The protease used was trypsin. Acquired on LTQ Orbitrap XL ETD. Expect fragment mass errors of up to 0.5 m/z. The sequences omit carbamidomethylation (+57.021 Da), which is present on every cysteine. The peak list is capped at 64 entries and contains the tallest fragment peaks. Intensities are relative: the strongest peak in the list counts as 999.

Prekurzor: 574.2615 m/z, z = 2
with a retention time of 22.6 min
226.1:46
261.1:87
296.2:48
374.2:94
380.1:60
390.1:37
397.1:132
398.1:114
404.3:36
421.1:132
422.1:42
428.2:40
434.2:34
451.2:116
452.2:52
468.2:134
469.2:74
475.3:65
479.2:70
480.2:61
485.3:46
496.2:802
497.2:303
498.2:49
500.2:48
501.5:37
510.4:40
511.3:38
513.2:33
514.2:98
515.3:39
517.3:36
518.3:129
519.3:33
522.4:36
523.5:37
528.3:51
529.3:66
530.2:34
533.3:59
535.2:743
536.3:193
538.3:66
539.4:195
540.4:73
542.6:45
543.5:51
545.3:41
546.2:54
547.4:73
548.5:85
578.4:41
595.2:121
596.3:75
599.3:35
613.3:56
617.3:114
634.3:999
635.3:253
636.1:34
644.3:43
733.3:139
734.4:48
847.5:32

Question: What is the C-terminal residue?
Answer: Lysine (K).

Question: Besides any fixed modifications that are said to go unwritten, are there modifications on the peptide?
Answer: Nope.

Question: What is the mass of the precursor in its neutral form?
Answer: Using (m/z − 1.00728) × 2, the mass is 1146.508 Da.

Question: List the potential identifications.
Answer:
1. EGNNVVNCNK | 0.99

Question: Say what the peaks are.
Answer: y2 at 261.1, b4-H2O at 397.1, y3 at 421.1, y3 13C at 422.1, b5-H2O at 496.2, b5-H2O 13C at 497.2, b5 at 514.2, b5 13C at 515.3, y4 at 535.2, y4 13C at 536.3, b6 at 613.3, y5-NH3 at 617.3, y5 at 634.3, y5 13C at 635.3, y6 at 733.3, y6 13C at 734.4

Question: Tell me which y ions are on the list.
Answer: y2, y3, y4, y5 and y6.

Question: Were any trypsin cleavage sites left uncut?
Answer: No site was missed.

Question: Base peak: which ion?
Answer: The ion at m/z 634.3 is y5, corresponding to the last 5 residues (VNCNK), charge 1+.

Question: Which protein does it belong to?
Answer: Flagellar attachment zone protein 1 conserved domain-containing protein (C4B63_49g71, A0A2V2V4Z1), residues 309 to 318 (other genes whose proteins hold it: 4).